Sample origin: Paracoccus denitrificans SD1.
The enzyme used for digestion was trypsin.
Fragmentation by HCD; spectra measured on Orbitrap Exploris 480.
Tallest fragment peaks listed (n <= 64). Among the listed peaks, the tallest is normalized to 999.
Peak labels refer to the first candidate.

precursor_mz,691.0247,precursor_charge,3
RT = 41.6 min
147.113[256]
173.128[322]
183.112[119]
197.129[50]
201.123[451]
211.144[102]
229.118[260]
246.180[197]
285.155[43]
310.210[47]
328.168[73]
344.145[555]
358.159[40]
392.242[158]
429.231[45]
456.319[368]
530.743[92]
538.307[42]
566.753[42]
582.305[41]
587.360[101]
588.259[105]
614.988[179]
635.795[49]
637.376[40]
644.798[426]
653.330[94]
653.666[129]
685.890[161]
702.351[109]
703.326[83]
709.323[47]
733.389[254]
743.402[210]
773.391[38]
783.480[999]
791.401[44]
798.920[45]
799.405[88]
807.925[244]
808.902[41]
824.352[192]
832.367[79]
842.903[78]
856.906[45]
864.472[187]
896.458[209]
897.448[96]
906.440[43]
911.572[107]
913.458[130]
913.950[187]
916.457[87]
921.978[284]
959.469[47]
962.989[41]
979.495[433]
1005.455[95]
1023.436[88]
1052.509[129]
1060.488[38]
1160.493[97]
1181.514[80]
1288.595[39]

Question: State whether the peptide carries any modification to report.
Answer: No, none to report.

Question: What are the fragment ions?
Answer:
ion	m/z
y1 +K	147.113
y2 +V	246.180
y4 +PL	456.319
y5 +M	587.360
y7 +PV	783.480
y7++	392.242
y8 +K	911.572
y12++	685.890
y13++ +D	743.402
y14++ +E	807.925
y15++ +L	864.472
y16++ +D	921.978
y16+++	614.988
y17++ +D	979.495
y17+++	653.330
b2 +LD	229.118
b3 +D	344.145
b9	1023.436
b10 +H	1160.493
b11 +K	1288.595
b11++	644.798
b15++	856.906
b16++ +L	913.458
b17++ +V	962.989
y14-H2O++	798.920
y14-NH3++	799.405
b11-H2O++	635.795
a2	201.123
int(PV)	197.129
int(PL)	211.144
int(PLV)	310.210
int(PVM)	328.168
int(DLE)	358.159
int(PVMPL)	538.307
int(PVMPLV)	637.376
y17+++ 13C	653.666

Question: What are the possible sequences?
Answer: LDDLEDHNAHKPVMPLVK
P(correct): 0.99